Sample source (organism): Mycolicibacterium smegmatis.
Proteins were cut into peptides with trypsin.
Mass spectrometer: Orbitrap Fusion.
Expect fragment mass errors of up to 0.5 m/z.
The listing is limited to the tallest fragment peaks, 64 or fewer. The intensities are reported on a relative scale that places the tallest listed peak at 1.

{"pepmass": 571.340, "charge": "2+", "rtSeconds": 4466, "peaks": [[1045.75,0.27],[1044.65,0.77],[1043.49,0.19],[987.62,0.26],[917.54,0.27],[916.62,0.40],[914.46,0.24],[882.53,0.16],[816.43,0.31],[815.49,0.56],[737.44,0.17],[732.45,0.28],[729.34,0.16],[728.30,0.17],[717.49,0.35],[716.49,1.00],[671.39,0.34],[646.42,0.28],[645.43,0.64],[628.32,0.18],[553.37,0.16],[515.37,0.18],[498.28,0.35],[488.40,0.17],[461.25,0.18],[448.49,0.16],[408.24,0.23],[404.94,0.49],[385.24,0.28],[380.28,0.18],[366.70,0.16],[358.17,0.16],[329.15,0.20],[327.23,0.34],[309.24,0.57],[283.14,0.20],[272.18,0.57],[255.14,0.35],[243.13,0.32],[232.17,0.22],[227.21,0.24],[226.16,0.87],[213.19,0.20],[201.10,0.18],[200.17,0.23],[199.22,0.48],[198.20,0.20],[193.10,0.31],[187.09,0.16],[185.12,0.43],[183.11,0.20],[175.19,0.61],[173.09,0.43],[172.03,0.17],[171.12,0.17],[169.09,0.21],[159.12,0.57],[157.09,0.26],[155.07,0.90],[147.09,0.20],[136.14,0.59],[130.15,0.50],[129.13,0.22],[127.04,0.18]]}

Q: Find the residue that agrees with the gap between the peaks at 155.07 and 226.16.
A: A difference of 71.09 is observed; it matches alanine (A), residue mass 71.04.

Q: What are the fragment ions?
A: 716.49 [y6], 155.07 [b2], 226.16 [b3], 1044.65 [y10], 645.43 [y5], 175.19 [y1], 272.18 [y2], 309.24 [b4-H2O], 815.49 [y7], 916.62 [y8], 717.49 [y6 13C], 498.28 [y4], 327.23 [b4], 816.43 [y7 13C], 646.42 [y5 13C], 385.24 [y3], 917.54 [y8 13C], 1045.75 [y10 13C], 157.09 [y1-H2O], 987.62 [y9], 408.24 [b5-H2O or y7++], 198.20 [a3], 127.04 [a2]

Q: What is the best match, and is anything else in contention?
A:
  PGATVAFLIPR, probability 99%

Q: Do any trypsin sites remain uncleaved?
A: No, none.